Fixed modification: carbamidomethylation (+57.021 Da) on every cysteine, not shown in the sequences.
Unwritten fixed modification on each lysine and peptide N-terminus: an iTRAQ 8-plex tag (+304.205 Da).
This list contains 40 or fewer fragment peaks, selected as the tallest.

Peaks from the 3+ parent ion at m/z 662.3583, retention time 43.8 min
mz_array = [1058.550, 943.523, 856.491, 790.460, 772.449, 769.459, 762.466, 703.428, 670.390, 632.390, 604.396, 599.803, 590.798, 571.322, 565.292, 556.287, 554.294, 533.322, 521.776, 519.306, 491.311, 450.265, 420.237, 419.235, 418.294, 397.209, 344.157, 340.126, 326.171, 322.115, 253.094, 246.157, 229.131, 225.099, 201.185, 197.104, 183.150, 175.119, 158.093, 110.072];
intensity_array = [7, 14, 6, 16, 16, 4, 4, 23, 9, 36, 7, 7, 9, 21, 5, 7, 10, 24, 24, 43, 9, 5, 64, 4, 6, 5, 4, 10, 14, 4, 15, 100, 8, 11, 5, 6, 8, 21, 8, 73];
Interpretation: DVLASHDSSVVPLDAR (confidence 0.99)
Modifications: only the fixed ones
Calculated monoisotopic mass: 1984.0532 Da
Protein match: Conserved oligomeric Golgi complex subunit 6 (Cog6, Q68FP9)
Observed mass: 1984.053 Da
Ion assignments:
110.072: H immonium
158.093: y1-NH3+
175.119: y1+
197.104: int(SH-CO)
225.099: int(SH)
229.131: y2-NH3+
246.157: y2+
253.094: int(HD)
322.115: int(SHD-H2O)
326.171: int(PLD)
340.126: int(SHD)
344.157: y3-NH3+
397.209: int(PLDA)
420.237: b1+
491.311: a2+
519.306: b2+
521.776: b7++
554.294: y5-NH3+
556.287: b8-H2O++
565.292: b8++
571.322: y5+
599.803: b9-H2O++
604.396: a3+
632.390: b3+
670.390: y6+
703.428: b4+
762.466: a5+
769.459: y7+
772.449: b5-H2O+
790.460: b5+
856.491: y8+
943.523: y9+
1058.550: y10+

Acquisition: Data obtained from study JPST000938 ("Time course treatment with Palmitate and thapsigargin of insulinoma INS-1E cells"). Sampled organism(s): Rattus rattus. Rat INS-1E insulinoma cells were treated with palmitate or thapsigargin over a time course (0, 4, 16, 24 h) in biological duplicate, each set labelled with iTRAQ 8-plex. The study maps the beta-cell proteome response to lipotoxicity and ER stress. enzyme=trypsin. For these measurements the instrument was LTQ Orbitrap Velos and fragmentation was done by HCD.